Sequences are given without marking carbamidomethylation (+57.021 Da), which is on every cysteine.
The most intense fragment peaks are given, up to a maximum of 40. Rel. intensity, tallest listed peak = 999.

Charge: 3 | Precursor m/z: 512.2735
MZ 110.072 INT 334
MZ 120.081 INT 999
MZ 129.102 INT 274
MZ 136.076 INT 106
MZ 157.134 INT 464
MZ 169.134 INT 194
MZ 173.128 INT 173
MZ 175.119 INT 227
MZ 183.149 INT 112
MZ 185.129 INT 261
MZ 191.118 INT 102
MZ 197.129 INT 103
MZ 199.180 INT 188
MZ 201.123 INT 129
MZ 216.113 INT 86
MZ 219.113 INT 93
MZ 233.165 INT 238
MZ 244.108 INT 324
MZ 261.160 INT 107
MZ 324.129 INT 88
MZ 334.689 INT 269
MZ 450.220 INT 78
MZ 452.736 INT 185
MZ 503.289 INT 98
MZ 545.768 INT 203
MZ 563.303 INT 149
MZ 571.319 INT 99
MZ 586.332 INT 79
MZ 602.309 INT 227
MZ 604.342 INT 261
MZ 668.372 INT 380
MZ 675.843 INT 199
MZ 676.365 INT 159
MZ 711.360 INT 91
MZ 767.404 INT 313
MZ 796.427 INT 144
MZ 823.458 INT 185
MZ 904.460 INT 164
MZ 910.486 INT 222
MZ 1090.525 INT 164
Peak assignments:
110.07: immonium H
120.08: immonium F
136.08: immonium Y
157.13: a2
175.12: y1
185.13: b2
191.12: int AF-CO
219.11: int AF
233.17: int FL-CO
261.16: int FL
324.13: int GEH
452.74: y7^2+
503.29: y4
545.77: y9^2+
586.33: y5-H2O
602.31: y10^2+
604.34: y5
675.84: y11^2+
711.36: y12^2+
767.40: y6
904.46: y7
1090.53: y9
Shortlist: {"LAFLGEHYTLTNR": 0.99}
Precursor mass error: +3.1 ppm | Bond coverage: 9 of 12 | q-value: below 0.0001 | Protein: UDP-N-acetylmuramoylalanine--D-glutamate ligase (murD, Q1D0S8) | Position in protein: 268-280 | Order not shown by the fragments: G5-E6, L10-N12
Another precursor seems to contribute: ISFLIDSTK [z=2] - b2 201.12, y4 450.22, y5 563.30, y7 823.46, y8 910.49

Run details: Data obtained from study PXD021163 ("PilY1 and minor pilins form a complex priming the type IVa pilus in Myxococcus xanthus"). The sample originates from Myxococcus xanthus DK 1622. Recorded for this sample: strain: DK1622 derivative. The proteins underwent trypsin digestion. Data acquired on Q Exactive.